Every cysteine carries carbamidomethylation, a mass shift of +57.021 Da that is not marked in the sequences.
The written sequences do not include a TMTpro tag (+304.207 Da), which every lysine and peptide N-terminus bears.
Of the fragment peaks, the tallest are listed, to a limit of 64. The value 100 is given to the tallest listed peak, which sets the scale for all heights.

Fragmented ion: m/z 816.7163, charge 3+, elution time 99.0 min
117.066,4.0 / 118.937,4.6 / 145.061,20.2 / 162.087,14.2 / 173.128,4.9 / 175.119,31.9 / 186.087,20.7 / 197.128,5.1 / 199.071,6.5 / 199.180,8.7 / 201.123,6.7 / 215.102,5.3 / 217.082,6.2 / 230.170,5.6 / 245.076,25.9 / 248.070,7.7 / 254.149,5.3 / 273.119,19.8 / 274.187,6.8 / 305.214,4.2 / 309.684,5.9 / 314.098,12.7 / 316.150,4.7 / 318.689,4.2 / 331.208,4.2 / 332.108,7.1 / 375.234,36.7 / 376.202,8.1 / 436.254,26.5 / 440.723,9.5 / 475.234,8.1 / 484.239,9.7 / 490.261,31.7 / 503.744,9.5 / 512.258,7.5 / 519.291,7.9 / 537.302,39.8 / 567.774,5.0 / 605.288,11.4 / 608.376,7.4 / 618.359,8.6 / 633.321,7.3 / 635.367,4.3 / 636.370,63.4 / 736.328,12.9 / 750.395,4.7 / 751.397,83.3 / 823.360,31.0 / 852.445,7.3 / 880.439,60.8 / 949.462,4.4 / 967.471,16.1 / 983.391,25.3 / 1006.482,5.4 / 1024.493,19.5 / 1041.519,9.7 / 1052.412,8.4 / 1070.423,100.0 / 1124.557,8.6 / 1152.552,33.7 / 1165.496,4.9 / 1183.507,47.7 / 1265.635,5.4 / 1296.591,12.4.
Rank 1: MTVDESGQLISCSMDDTVR 0.99
Elemental formula: C92[13C]7H167N25[15N]2O38S3
Calculated mass: 2447.1303 Da
Share of listed intensity explained: 87%
Cleavages seen: 18 of 18
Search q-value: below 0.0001
From protein: WD repeat-containing protein 1 (WDR1, O75083)
Residues: 371-389
Precursor neutral mass: 2447.127 Da
Order not shown by the fragments: none
Marked peaks:
- SG-CO internal, 117.07
- SG internal, 145.06
- TV-CO internal, 173.13
- y1, 175.12
- GQ internal, 186.09
- ES-H2O internal, 199.07
- TV internal, 201.12
- VD internal, 215.10
- ES internal, 217.08
- DE internal, 245.08
- SC internal, 248.07
- SGQ internal, 273.12
- y2, 274.19
- intact tag, 305.21
- DES-H2O internal, 314.10
- TVD internal, 316.15
- DES internal, 332.11
- y3, 375.23
- b1, 436.25
- y4, 490.26
- b2-H2O, 519.29
- b2, 537.30
- y5, 605.29
- a3, 608.38
- b3-H2O, 618.36
- b3, 636.37
- y6, 736.33
- b4, 751.40
- y7, 823.36
- a5, 852.45
- b5, 880.44
- b6-H2O, 949.46
- b6, 967.47
- y8, 983.39
- b7-H2O, 1006.48
- b7, 1024.49
- y9-H2O, 1052.41
- y9, 1070.42
- a8, 1124.56
- b8, 1152.55
- y10-H2O, 1165.50
- y10, 1183.51
- b9, 1265.64
- y11, 1296.59

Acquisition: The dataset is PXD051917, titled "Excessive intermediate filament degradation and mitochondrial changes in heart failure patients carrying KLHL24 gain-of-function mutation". The biological material was derived from Homo sapiens. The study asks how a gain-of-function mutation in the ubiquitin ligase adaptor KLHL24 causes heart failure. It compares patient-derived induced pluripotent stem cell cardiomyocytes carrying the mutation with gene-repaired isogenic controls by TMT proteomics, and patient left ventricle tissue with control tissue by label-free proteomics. Proteolysis was carried out with trypsin. The fragmentation method was HCD, and the measurements were made on Orbitrap Exploris 480.